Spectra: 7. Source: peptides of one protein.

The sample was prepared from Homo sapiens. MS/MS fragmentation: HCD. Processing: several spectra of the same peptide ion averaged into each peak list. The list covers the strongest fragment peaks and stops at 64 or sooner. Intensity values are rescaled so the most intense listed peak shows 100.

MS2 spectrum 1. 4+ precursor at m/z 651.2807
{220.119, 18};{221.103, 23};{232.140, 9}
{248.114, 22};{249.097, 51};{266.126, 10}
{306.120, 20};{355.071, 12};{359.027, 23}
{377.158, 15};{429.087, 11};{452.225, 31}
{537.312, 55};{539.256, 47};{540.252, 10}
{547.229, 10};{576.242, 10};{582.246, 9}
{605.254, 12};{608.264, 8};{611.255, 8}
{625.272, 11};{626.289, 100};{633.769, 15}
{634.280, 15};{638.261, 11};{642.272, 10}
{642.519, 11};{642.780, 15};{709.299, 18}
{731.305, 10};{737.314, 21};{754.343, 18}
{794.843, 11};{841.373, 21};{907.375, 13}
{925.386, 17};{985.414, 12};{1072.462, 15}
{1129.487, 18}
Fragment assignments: 232.140 y2 +GR | 452.225 y4 +GY | 539.256 y5 +S | 626.289 y6 +S | 754.343 y7 +Q | 841.373 y8 +S | 985.414 y10 +GS | 1072.462 y11 +S | 1129.487 y12 +G | 633.769 y13^2+ +H | 794.843 y16^2+ +HGQ | 925.386 y19^2+ +SSS | 266.126 b2 +QH | 625.272 b7 | 377.158 b8^2+ +Q | 576.242 b12^2+ | 737.314 b15^2+ +GQH | 248.114 b2-18 | 249.097 b2-17 | 306.120 b3-17 | 540.252 y5 M+1 | 634.280 y13^2+ M+1
Candidates:
* QHGASSGQSSSHGQHGSGSSQSSGYGR [firm, 99%]

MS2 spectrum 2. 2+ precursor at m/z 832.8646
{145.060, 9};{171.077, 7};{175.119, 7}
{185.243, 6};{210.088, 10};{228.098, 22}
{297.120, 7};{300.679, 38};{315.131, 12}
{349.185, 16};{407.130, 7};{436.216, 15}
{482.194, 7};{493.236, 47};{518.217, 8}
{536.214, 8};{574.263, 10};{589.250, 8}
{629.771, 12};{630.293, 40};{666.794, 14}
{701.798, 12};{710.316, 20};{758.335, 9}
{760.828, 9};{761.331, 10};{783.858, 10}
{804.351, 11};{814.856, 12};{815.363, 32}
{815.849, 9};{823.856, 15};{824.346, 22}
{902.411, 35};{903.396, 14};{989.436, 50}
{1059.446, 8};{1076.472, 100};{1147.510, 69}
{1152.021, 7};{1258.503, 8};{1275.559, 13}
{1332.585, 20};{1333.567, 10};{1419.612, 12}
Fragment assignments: 175.119 y1 +R | 349.185 y3 +SS | 436.216 y4 +S | 493.236 y5 +G | 630.293 y6 +H | 758.335 y7 +Q | 815.363 y8 +G | 902.411 y9 +S | 989.436 y10 +S | 1076.472 y11 +S | 1147.510 y12 +A | 574.263 y12^2+ | 1275.559 y13 +Q | 1332.585 y14 +G | 666.794 y14^2+ | 1419.612 y15 +S | 710.316 y15^2+ | 760.828 y16^2+ +T | 804.351 y17^2+ +S | 145.060 b2 +GS | 518.217 b6 | 589.250 b7 +A | 1059.446 y11-17 | 629.771 y13-17^2+ | 701.798 y15-17^2+ | 228.098 b3-18 | 315.131 b4-18 | 823.856 p-18^2+ | 824.346 p-17^2+ | 761.331 y16^2+ M+1 | 1333.567 y14 M+1
Candidates:
* GSTSGQASSSGQHGSSSR [firm, 99%]

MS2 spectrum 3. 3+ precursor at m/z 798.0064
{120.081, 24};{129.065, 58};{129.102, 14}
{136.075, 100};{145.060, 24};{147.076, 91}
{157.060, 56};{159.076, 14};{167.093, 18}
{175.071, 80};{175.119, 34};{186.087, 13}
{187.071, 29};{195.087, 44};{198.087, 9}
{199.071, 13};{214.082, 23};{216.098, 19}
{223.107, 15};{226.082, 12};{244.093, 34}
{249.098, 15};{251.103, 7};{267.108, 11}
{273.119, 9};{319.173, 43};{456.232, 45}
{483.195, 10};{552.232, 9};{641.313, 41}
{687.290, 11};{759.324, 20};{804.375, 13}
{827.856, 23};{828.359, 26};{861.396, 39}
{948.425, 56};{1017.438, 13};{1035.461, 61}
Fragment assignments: 175.119 y1 +R | 319.173 y3 +GS | 456.232 y4 +H | 641.313 y6 +GQ | 804.375 y7 +Y | 861.396 y8 +G | 948.425 y9 +S | 1035.461 y10 +S | 759.324 y16^2+ | 827.856 y17^2+ +H | 216.098 b2 +QS | 198.087 b2-18 | 199.071 b2-17 | 145.060 SG internal | 147.076 SS-28 internal | 157.060 SS-18 internal | 167.093 HG-28 internal | 175.071 SS internal | 186.087 GQ internal | 195.087 HG internal | 223.107 YS-28 internal | 251.103 YS internal | 136.075 immonium Y | 828.359 y17^2+ M+1
Candidates:
* QSSGYSQHGSGSGHSSGYGQHGSR [firm, 99%]

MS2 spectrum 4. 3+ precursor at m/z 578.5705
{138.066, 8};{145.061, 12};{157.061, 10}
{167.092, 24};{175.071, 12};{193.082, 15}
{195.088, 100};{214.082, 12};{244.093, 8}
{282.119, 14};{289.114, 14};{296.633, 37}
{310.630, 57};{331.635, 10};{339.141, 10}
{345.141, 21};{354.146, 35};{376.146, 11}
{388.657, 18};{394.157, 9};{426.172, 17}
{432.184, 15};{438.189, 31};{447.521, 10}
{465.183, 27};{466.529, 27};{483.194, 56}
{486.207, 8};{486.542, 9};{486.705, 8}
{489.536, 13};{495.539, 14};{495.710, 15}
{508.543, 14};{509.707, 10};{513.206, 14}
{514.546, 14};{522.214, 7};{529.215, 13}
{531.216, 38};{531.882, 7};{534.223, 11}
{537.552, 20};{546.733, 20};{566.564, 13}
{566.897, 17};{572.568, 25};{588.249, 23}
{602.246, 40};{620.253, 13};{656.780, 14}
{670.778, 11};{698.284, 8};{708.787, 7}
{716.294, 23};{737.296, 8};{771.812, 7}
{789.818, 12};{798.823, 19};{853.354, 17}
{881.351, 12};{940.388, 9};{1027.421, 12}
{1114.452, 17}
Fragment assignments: 193.082 y2 +SS | 394.157 y5 +GSG | 531.216 y6 +H | 716.294 y8 +GQ | 853.354 y9 +H | 940.388 y10 +S | 1027.421 y11 +S | 1114.452 y12 +S | 698.284 y15^2+ +SGH | 798.823 y18^2+ +GSG | 195.088 b2 +HG | 282.119 b3 +S | 339.141 b4 +G | 426.172 b5 +S | 483.194 b6 +G | 620.253 b7 +H | 310.630 b7^2+ | 354.146 b8^2+ +S | 881.351 b10 +SS | 509.707 b11^2+ +H | 602.246 b13^2+ +GQ | 670.778 b14^2+ +H | 175.071 y2-18 | 376.146 y5-18 | 513.206 y6-18 | 789.818 y18-18^2+ | 465.183 b6-18 | 345.141 b8-18^2+ | 388.657 b9-18^2+ | 529.215 b12-18^2+ | 167.092 a2 | 572.568 p-18^3+ | 145.061 GS internal | 289.114 GSGS internal
Candidates:
* HGSGSGHSSSHGQHGSGSS [firm, 99%]

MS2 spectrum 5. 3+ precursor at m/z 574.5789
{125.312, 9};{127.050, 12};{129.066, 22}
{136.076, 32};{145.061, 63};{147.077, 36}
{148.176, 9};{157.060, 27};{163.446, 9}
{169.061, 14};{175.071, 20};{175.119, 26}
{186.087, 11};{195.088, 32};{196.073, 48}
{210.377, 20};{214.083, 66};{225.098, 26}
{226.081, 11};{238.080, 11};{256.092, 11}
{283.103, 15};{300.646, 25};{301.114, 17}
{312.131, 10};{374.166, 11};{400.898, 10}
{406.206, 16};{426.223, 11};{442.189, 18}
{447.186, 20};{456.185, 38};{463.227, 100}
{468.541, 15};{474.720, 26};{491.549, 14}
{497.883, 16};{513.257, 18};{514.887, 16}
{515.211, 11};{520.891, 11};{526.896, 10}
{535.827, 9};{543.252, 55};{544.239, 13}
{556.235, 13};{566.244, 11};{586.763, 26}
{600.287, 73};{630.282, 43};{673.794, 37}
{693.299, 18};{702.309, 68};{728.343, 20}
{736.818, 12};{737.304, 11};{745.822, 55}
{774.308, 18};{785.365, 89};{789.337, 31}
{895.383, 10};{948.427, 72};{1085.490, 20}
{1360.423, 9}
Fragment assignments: 175.119 y1 +R | 406.206 y4 +SGS | 463.227 y5 +G | 600.287 y6 +H | 300.646 y6^2+ | 728.343 y7 +Q | 785.365 y8 +G | 948.427 y9 +Y | 474.720 y9^2+ | 1085.490 y10 +H | 543.252 y10^2+ | 586.763 y11^2+ +S | 630.282 y12^2+ +S | 673.794 y13^2+ +S | 745.822 y15^2+ +SG | 789.337 y16^2+ +S | 145.061 b2 +GS | 774.308 b9 | 736.818 y15-18^2+ | 737.304 y15-17^2+ | 127.050 b2-18 | 214.083 b3-18 | 301.114 b4-18 | 147.077 SS-28 internal | 157.060 SS-18 internal | 175.071 SS internal | 186.087 GQ internal | 195.088 HG internal | 225.098 SH internal | 312.131 SSH internal | 136.076 immonium Y
Candidates:
* GSSSGSSSHYGQHGSGSR [firm, 99%]

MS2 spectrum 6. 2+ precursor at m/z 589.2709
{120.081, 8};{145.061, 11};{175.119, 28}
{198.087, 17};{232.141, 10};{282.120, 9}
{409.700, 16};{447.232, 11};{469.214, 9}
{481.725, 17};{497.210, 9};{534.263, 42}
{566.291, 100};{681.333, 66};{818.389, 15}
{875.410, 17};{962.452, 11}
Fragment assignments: 175.119 y1 +R | 232.141 y2 +G | 447.232 y4 +SQ | 534.263 y5 +S | 681.333 y6 +F | 818.389 y7 +H | 409.700 y7^2+ | 875.410 y8 +G | 962.452 y9 +S | 481.725 y9^2+ | 145.061 b2 +GS | 497.210 b6 | 198.087 b3-18 | 469.214 a6 | 282.120 SGH internal | 120.081 immonium F
Candidates:
* GSASGHFSSQGR [firm, 99%]

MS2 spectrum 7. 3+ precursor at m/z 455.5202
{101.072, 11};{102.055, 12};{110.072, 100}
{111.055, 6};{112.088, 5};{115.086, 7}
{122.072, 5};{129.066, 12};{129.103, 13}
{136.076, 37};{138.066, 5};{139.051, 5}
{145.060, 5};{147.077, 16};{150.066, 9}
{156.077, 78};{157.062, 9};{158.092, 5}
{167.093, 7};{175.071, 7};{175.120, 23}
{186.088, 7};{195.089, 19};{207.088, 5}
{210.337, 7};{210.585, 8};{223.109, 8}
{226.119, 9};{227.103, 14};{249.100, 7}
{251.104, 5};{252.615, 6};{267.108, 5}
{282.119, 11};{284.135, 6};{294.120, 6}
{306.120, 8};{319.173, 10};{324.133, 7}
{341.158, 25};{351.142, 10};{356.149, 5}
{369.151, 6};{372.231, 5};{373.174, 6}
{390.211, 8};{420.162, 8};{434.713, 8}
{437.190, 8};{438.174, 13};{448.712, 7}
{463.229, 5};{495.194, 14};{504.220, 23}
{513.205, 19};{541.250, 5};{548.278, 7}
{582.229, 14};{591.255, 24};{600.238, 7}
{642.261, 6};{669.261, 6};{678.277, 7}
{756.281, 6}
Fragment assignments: 156.077 y1 +H | 284.135 y2 +Q | 341.158 y3 +G | 504.220 y4 +Y | 252.615 y4^2+ | 591.255 y5 +S | 678.277 y6 +S | 195.089 b2 +HG | 282.119 b3 +S | 369.151 b4 +S | 513.205 b6 +SG | 600.238 b7 +S | 138.066 y1-18 | 267.108 y2-17 | 324.133 y3-17 | 351.142 b4-18 | 438.174 b5-18 | 495.194 b6-18 | 582.229 b7-18 | 669.261 b8-18 | 756.281 b9-18 | 167.093 a2 | 145.060 GS internal | 147.077 SS-28 internal | 157.062 SS-18 internal | 158.092 GQ-28 internal | 175.071 SS internal | 186.088 GQ internal | 223.109 SY-28 internal | 251.104 SY internal | 101.072 immonium Q | 110.072 immonium H | 136.076 immonium Y
Candidates:
* HGSSSGSSSSYGQH [firm, 99%]

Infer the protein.
Hornerin (HRNR, Q86YZ3).